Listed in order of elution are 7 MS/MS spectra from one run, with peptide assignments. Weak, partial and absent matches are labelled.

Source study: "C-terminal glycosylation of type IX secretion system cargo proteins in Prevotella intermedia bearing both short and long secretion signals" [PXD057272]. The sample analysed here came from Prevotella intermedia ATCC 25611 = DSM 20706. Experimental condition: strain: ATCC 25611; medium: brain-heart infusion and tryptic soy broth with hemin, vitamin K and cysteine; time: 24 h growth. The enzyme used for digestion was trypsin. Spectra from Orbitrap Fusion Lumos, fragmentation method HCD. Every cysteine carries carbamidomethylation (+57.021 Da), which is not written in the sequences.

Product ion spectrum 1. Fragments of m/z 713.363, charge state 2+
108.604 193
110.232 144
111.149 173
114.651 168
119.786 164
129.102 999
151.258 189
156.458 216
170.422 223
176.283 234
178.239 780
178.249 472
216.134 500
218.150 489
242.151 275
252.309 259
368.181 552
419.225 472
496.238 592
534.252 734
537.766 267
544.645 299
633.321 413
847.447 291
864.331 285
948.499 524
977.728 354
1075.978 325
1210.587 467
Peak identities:
419.225: y5
534.252: y6 +D
633.321: y7 +V
847.447: y9 +TI
948.499: y10 +T
1210.587: y12 +DF
216.134: b2 +SK
129.102: y1-H2O
Sequence: SKDFTTIVDGAGSK
Probability: 45%
Runners-up: SKDFTTLVDGAGSK (confidence 45%)
Mass alone cannot separate the I and L versions.

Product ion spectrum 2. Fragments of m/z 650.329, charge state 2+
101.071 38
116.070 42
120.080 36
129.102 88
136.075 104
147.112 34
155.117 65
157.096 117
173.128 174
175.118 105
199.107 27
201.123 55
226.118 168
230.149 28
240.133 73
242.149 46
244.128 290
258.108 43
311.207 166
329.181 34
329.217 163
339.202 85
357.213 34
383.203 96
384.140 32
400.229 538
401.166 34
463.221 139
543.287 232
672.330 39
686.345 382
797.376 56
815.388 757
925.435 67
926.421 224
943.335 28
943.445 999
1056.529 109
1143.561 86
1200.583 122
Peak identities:
175.118: y1 +R
400.229: y3 +PQ
543.287: y4 +E[+14.0157]
686.345: y5 +E[+14.0157]
815.388: y6 +E
943.445: y7 +Q
1056.529: y8 +I
1143.561: y9 +S
1200.583: y10 +G
157.096: b2 +VG
244.128: b3 +S
357.213: b4 +I
383.203: y3-NH3
797.376: y6-H2O
925.435: y7-H2O
926.421: y7-NH3
463.221: y7-H2O²⁺
226.118: b3-H2O
339.202: b4-H2O
129.102: a2
329.217: a4
173.128: internal-SI-CO
201.123: internal-SI
242.149: internal-IQ
258.108: internal-QE
329.181: internal-SIQ
401.166: internal-QEE[+14.0157]
101.071: Q immonium
Sequence: VGSIQEE[+14.0157]E[+14.0157]PQR
Probability: 65%
Runners-up: VGSIQE[+14.0157]EE[+14.0157]PQR (confidence 25%)
The fragments leave the site open.

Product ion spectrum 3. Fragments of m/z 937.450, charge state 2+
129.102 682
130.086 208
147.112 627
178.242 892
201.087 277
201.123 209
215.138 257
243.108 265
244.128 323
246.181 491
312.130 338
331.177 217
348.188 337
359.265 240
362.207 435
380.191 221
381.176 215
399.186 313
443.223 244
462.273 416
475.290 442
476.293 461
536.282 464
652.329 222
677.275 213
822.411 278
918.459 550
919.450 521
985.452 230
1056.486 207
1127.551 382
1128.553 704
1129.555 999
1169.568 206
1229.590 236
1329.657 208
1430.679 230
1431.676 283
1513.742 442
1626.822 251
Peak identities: -
Sequence: no confident match

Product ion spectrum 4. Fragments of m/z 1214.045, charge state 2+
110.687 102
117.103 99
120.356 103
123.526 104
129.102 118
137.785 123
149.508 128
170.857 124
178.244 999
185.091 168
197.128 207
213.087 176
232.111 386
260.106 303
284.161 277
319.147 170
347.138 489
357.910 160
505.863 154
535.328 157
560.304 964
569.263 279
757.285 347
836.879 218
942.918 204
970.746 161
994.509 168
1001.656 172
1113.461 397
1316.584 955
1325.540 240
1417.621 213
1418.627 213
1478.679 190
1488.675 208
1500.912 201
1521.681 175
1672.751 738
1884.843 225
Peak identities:
1316.584: y11
1417.621: y12 +T
1488.675: y13 +A
1672.751: y15 +PS
836.879: y15²⁺
1884.843: y17 +PD
942.918: y17²⁺
260.106: b2 +CV
347.138: b3 +S
129.102: y1-H2O
232.111: a2
319.147: a3
284.161: internal-VSP
1418.627: y12 isotope
Sequence: CVSPVPDPSATPEDEEDPK[+42.0106]STK
Probability: 35%

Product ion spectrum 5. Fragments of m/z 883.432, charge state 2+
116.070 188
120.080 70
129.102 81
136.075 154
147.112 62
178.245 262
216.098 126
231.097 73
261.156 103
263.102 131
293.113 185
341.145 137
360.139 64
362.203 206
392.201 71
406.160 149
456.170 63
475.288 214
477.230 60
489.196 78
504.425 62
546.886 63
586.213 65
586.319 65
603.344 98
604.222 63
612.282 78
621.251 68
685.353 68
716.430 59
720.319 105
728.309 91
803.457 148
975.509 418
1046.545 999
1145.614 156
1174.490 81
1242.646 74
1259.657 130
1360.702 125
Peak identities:
147.112: y1 +K
261.156: y2 +N
362.203: y3 +T
475.288: y4 +L
603.344: y5 +Q
716.430: y6 +L
803.457: y7 +S
975.509: y9 +GD
1046.545: y10 +A
1145.614: y11 +V
1259.657: y12 +N
1360.702: y13 +T
263.102: b2 +FD
406.160: b3 +E[+14.0157]
621.251: b5 +TN
720.319: b6 +V
129.102: y1-H2O
586.319: y5-NH3
489.196: b4-H2O
604.222: b5-NH3
216.098: internal-TN
360.139: internal-DE[+14.0157]T
120.080: F immonium
Sequence: FDE[+14.0157]TNVAGDSLQLTNK
Probability: 90%
PTMs: methylation on E3
Cleavages seen: 13 of 15
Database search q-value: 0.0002

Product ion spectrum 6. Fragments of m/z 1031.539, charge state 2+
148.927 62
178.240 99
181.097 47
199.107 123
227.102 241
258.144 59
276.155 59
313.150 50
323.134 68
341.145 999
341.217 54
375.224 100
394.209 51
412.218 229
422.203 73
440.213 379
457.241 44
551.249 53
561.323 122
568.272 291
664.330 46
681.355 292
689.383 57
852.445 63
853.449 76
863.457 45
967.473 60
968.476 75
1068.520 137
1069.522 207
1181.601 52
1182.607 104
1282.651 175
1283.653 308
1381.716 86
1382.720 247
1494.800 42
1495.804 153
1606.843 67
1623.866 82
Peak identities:
276.155: y2 +EK
375.224: y3 +V
561.323: y5 +SV
689.383: y6 +Q
852.445: y7 +Y
967.473: y8 +D
1068.520: y9 +T
1181.601: y10 +L
1282.651: y11 +T
1381.716: y12 +V
1494.800: y13 +L
227.102: b2 +[+26.0157]-EA
341.145: b3 +N
440.213: b4 +V
568.272: b5 +Q
681.355: b6 +L
258.144: y2-H2O
323.134: b3-H2O
422.203: b4-H2O
551.249: b5-NH3
664.330: b6-NH3
863.457: b8-H2O
199.107: a2
313.150: a3
412.218: a4
341.217: internal-VQL
Sequence: [+26.0157]-EANVQLVTLTDYQSVVEK
Probability: 90%
PTMs: an acetaldehyde adduct on the N-terminus
Cleavages seen: 14 of 17
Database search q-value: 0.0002

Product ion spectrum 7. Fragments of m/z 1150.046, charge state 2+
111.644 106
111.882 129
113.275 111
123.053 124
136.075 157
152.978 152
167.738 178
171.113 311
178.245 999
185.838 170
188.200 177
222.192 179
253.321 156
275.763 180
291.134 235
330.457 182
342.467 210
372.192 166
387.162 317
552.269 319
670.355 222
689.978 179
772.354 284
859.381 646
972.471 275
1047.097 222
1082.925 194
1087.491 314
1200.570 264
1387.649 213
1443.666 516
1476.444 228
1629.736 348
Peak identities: -
Sequence: unidentified